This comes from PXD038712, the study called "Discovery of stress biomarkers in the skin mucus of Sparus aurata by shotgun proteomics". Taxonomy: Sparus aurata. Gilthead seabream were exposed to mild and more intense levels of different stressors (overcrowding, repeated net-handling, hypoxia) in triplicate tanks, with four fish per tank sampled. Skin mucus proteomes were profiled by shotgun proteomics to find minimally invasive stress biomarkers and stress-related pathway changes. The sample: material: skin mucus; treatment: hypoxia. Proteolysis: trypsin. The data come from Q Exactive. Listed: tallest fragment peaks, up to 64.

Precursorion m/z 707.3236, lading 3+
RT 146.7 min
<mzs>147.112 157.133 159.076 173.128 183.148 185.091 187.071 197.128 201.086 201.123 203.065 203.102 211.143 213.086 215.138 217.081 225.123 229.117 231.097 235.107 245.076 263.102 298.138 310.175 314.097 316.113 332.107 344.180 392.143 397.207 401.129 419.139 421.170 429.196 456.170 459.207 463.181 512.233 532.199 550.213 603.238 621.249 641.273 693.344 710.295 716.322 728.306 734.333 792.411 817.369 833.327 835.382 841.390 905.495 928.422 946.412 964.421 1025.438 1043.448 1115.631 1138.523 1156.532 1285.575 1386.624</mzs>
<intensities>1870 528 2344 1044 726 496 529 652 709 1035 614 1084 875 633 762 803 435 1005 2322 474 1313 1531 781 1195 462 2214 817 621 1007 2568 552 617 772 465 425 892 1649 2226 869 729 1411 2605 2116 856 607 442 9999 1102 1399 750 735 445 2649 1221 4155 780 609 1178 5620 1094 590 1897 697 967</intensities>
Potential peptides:
- SAFDEAITELDSLSEDSYK (very high)
Elemental formula: C91H138N20O38
Calculated mass: 2118.9481 Da
Mass error: +0.4 ppm
Matched intensity: 87%
Annotation:
y_1+: 147.112
b_2+: 159.076
internal-SL-CO: 173.128
internal-IT-H2O: 197.128
internal-EA: 201.086
internal-SL: 201.123
internal-DS: 203.065
internal-TE-CO: 203.102
internal-TE-H2O: 213.086
internal-IT: 215.138
internal-SE: 217.081
internal-LD: 229.117
internal-TE: 231.097
internal-FD-CO: 235.107
internal-DE: 245.076
internal-FD: 263.102
y_2+: 310.175
internal-SED-H2O: 314.097
internal-DEA: 316.113
internal-SED: 332.107
internal-ITE: 344.180
internal-FDE: 392.143
y_3+: 397.207
internal-SEDS: 419.139
b_4+: 421.170
internal-DEAI: 429.196
internal-TELD: 459.207
internal-AFDE: 463.181
y_4+: 512.233
b_5-H2O+: 532.199
b_5+: 550.213
b_6-H2O+: 603.238
b_6+: 621.249
y_5+: 641.273
y_6-H2O+: 710.295
b_7-H2O+: 716.322
y_6+: 728.306
b_7+: 734.333
b_8-H2O+: 817.369
b_8+: 835.382
y_7+: 841.390
y_8+: 928.422
b_9-H2O+: 946.412
b_9+: 964.421
y_9-H2O+: 1025.438
y_9+: 1043.448
y_10-H2O+: 1138.523
y_10+: 1156.532
y_11+: 1285.575
y_12+: 1386.624